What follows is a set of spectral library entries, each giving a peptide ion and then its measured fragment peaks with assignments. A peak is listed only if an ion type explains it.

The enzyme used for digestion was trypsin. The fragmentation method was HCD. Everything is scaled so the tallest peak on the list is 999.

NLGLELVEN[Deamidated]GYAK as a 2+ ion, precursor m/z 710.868
129.1028 = 753 "y1-H2O"
130.0873 = 106 "y1-NH3"
136.0764 = 455 "imm Y"
143.1179 = 138 "int(LG-CO)"
147.1136 = 284 "y1"
171.1130 = 169 "int(LG)"
185.1657 = 176 "int(LV-CO)"
200.1402 = 999 "a2"
201.1242 = 110 "y2-NH3"
207.1143 = 103 "int(YA-CO)"
211.1086 = 118 "b2-NH3"
213.1608 = 96 "int(LV)"
218.1513 = 145 "y2"
228.1351 = 711 "b2"
235.1100 = 147 "int(YA)"
285.1579 = 414 "b3"
300.1585 = 149 "int(GLE)"
381.2159 = 120 "y3"
413.2448 = 79 "int(LGLE)"
438.2373 = 365 "y4"
553.2637 = 386 "y5"
664.3026 = 104 "y6-H2O"
682.3046 = 325 "y6"
781.3760 = 319 "y7"
894.4673 = 247 "y8"
1023.4978 = 252 "y9"
1136.5933 = 84 "y10"
1193.6134 = 280 "y11"
Posterior probability: 0.99

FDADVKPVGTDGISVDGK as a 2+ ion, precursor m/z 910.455
120.0810 = 307 "imm F"
129.1025 = 999 "y1-H2O"
130.0865 = 65 "y1-NH3"
147.1131 = 106 "y1"
169.1339 = 66 "int(PV-CO)"
186.1240 = 70 "y2-H2O"
187.0724 = 57 "int(DA)"
187.1078 = 97 "y2-NH3"
197.1288 = 46 "int(PV)"
204.1346 = 483 "y2"
215.1031 = 41 "int(DV)"
228.1711 = 140 "int(VK)"
235.1081 = 134 "a2"
258.1451 = 45 "int(VGT)"
263.1030 = 506 "b2"
286.1398 = 64 "int(ADV)"
301.1513 = 44 "y3-H2O"
302.0985 = 217 "int(DAD)"
319.1617 = 330 "y3"
334.1400 = 191 "b3"
373.1720 = 78 "int(VGTD)"
401.1672 = 148 "int(DADV)"
418.2302 = 94 "y4"
431.1552 = 75 "b4-H2O"
449.1673 = 892 "b4"
470.2244 = 101 "int(PVGTD)"
505.2628 = 332 "y5"
520.2410 = 251 "a5"
527.2463 = 42 "int(PVGTDG)"
548.2360 = 200 "b5"
572.7969 = 70 "y12 2+"
636.8447 = 109 "y13 2+"
675.3687 = 284 "y7"
773.3837 = 43 "b7"
779.4115 = 41 "y16 2+"
790.3979 = 81 "y8"
872.4523 = 43 "b8"
891.4434 = 48 "y9"
930.4573 = 38 "y10-H2O"
948.4651 = 270 "y10"
1047.5338 = 82 "y11"
1126.5762 = 145 "y12-H2O"
1144.5864 = 976 "y12"
1202.5721 = 47 "b12"
1272.6814 = 162 "y13"
Posterior probability: 0.99

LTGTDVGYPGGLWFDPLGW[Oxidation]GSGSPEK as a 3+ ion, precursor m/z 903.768
120.0813 = 668 "imm F"
129.1029 = 291 "y1-H2O"
130.0661 = 228 "y2-NH3 2+"
130.0869 = 128 "y1-NH3"
136.0766 = 304 "imm Y"
147.1134 = 244 "y1"
159.0925 = 999 "imm W"
171.1135 = 67 "int(GL)"
183.1502 = 338 "int(PL-CO)"
187.1450 = 81 "a2"
211.1467 = 155 "int(PL)"
212.1049 = 122 "int(PGG)"
213.0877 = 73 "int(DP)"
215.1405 = 95 "b2"
227.1039 = 98 "int(PE)"
268.1667 = 115 "int(PLG)"
325.1900 = 204 "int(PGGL)"
373.2125 = 349 "b4"
423.1940 = 457 "y8-H2O 2+"
449.1870 = 76 "int(WFD)"
460.2468 = 98 "y4"
488.2310 = 81 "b5"
511.2713 = 153 "int(PGGLW)"
517.2671 = 115 "y5"
556.7769 = 67 "y11-H2O 2+"
565.7812 = 141 "y11 2+"
604.2988 = 99 "y6"
644.3218 = 80 "b7"
661.3167 = 241 "y7"
789.3770 = 188 "b8-H2O"
807.3908 = 163 "b8"
845.3833 = 686 "y8-H2O"
863.3868 = 79 "y8"
920.4092 = 368 "y9"
1015.4894 = 91 "y10-H2O"
1018.4890 = 88 "b11"
1033.5083 = 114 "y10"
1112.5447 = 186 "y11-H2O"
1113.5443 = 213 "b12-H2O"
1130.5519 = 470 "y11"
1245.5752 = 185 "y12"
1392.6478 = 77 "y13"
Posterior probability: 0.90

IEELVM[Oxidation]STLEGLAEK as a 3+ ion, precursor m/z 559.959
129.1029 = 999 "y1-H2O"
130.0869 = 563 "y1-NH3"
147.1135 = 800 "y1"
215.1404 = 581 "a2"
243.1349 = 468 "b2"
258.1466 = 176 "y2-H2O"
330.1689 = 390 "y3-NH3"
347.1949 = 178 "y3"
372.1787 = 317 "b3"
485.2636 = 170 "b4"
517.3021 = 289 "y5"
646.3434 = 297 "y6"
759.4359 = 275 "y7"
Posterior probability: 0.98